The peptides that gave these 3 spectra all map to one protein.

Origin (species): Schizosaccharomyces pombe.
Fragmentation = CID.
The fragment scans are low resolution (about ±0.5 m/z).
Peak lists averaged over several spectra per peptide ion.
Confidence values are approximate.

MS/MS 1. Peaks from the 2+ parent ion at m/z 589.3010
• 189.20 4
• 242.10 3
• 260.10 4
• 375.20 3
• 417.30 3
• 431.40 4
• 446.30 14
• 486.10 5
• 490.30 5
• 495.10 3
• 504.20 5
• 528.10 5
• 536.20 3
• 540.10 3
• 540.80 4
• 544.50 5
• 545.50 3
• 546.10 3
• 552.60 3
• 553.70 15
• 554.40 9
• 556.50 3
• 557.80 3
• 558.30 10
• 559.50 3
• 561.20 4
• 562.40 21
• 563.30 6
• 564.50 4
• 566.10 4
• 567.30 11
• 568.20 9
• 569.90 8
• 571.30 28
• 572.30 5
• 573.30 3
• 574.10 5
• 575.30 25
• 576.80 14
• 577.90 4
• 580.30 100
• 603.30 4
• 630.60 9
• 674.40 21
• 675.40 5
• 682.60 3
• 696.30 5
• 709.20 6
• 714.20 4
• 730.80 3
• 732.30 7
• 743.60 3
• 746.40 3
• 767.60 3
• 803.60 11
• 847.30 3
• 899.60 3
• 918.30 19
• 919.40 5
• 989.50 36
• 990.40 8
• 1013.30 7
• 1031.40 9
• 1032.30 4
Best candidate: STADEVESVIK, 0.99
Matched peaks: precursor-H2O 2+ at 580.30, y9 at 989.50, y5 at 575.30, y6 at 674.40, b9 at 918.30, y4 at 446.30, y7 at 803.60, y5-NH3 at 558.30, b10 at 1031.40, y9 M+1 at 990.40, b7 at 732.30, b5 at 504.20, b9 M+1 at 919.40, y6 M+1 at 675.40, b2 at 189.20, b7-H2O at 714.20, b6 at 603.30, b10 M+1 at 1032.30, b4 at 375.20

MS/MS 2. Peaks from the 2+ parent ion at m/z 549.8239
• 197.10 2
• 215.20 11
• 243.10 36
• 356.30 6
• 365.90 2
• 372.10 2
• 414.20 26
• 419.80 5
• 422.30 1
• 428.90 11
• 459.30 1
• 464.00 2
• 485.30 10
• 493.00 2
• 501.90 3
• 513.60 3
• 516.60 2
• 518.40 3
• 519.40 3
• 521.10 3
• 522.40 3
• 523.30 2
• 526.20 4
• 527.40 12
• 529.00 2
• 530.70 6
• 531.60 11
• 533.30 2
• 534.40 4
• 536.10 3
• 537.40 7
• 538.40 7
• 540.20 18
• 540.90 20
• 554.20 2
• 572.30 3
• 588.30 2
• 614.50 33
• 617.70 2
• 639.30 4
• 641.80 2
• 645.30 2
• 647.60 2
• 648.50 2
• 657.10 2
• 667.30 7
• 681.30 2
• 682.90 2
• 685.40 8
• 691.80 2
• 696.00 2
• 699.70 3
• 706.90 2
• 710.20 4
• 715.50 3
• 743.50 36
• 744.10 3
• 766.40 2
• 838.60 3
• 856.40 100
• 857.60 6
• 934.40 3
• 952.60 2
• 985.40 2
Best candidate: LELESIPVAK, 0.99
Matched peaks: y8 at 856.40, b2 at 243.10, y7 at 743.50, y6 at 614.50, y4 at 414.20, precursor-H2O 2+ at 540.90, y5 at 527.40, a2 at 215.20, y8 2+ at 428.90, b4 at 485.30, b6 at 685.40, b3 at 356.30, y8 M+1 at 857.60, y8-H2O at 838.60, b5 at 572.30, b9 at 952.60

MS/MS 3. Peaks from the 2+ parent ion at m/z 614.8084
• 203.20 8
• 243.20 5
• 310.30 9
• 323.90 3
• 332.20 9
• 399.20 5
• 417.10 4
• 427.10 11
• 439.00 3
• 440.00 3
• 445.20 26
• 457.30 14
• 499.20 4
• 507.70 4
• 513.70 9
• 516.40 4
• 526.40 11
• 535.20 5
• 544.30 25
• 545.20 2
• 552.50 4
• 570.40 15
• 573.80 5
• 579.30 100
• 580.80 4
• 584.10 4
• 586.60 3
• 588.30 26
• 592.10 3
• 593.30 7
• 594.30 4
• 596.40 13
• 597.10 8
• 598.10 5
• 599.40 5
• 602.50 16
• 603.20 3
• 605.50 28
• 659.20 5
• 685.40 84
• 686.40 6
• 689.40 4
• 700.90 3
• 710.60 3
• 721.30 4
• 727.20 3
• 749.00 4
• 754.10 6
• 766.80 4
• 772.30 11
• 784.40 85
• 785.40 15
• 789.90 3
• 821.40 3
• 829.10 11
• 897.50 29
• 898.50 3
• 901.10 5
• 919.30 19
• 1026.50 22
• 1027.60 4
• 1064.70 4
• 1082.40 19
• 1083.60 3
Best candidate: SDELVDLFYK, 0.99
Matched peaks: y6 at 784.40, y5 at 685.40, y7 at 897.50, b4 at 445.20, b5 at 544.30, y8 at 1026.50, b8 at 919.30, b9 at 1082.40, y6 M+1 at 785.40, y4 at 570.40, y3 at 457.30, b7 at 772.30, b4-H2O at 427.10, b5-H2O at 526.40, y2 at 310.30, b3 at 332.20, y8 2+ at 513.70, b2 at 203.20, y5 M+1 at 686.40, b6 at 659.20, y8 M+1 at 1027.60, a4 at 417.10, y7 M+1 at 898.50, b9 M+1 at 1083.60, b5 M+1 at 545.20

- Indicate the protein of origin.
  UPF0588 membrane protein C20F10.02c (SPBC20F10.02c, O42972).

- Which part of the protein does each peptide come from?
  SDELVDLFYK (490-499), STADEVESVIK (542-552), LELESIPVAK (553-562).

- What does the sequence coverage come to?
  31 of 600 amino acid residues (5%).